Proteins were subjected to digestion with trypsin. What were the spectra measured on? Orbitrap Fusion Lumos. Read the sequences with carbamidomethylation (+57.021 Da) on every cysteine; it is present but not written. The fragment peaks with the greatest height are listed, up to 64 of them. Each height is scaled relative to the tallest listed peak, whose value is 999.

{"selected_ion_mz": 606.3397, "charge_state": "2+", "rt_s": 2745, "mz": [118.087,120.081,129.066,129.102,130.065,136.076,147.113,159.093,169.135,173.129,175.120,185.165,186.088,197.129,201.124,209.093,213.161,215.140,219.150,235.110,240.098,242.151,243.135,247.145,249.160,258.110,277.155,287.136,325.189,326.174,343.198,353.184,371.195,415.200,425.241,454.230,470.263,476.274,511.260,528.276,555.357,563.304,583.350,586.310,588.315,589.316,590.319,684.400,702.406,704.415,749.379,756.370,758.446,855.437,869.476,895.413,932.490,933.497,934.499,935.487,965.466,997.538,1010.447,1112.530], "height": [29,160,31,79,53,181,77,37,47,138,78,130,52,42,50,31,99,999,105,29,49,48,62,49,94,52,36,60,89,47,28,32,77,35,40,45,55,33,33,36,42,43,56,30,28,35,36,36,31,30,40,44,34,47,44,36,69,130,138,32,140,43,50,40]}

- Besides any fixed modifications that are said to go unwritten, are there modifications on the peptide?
  Negative.

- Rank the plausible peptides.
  {"VLEQLTGQQPV": 0.99}

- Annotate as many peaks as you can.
  118.09 -> y1, 185.17 -> a2, 197.13 -> y2-H2O, 213.16 -> b2, 215.14 -> y2, 287.14 -> internal TGQ, 325.19 -> y3-H2O, 326.17 -> y3-NH3, 343.20 -> y3, 353.18 -> internal LEQ-H2O, 371.20 -> internal LEQ, 454.23 -> y4-NH3, 470.26 -> b4, 528.28 -> y5, 583.35 -> b5, 684.40 -> b6, 869.48 -> b8, 997.54 -> b9

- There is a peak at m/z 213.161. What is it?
  The ion observed at m/z 213.161 is b2. It represents the first 2 residues (VL), charge 1+.